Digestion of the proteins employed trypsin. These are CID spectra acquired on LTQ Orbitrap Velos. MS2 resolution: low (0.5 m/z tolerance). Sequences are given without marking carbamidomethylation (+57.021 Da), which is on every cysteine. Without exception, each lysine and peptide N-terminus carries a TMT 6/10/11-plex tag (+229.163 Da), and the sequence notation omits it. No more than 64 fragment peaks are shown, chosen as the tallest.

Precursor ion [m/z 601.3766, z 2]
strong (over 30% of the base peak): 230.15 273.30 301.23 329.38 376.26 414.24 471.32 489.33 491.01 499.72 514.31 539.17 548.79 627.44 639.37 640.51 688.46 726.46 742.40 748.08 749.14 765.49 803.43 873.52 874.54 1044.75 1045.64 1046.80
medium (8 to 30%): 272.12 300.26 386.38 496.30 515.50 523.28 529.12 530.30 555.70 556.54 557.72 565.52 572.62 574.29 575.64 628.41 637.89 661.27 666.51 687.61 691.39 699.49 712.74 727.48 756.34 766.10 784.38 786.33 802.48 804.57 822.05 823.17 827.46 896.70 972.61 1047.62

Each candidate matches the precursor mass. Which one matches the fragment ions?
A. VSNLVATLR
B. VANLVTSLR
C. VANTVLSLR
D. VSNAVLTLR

B, peptide VANLVTSLR. Matched b and y ions: 6 for A, 9 for B, 6 for C and 5 for D.

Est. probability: 99%
Matched peaks: {"a1": 301.23, "b1": 329.38, "b3-H2O": 496.30, "b3": 514.31, "b3 iso1": 515.50, "b4": 627.44, "b4 iso1": 628.41, "y6": 688.46, "b5": 726.46, "b5 iso1": 727.48, "y7": 802.48, "b6": 827.46, "y8": 873.52, "y8 iso1": 874.54}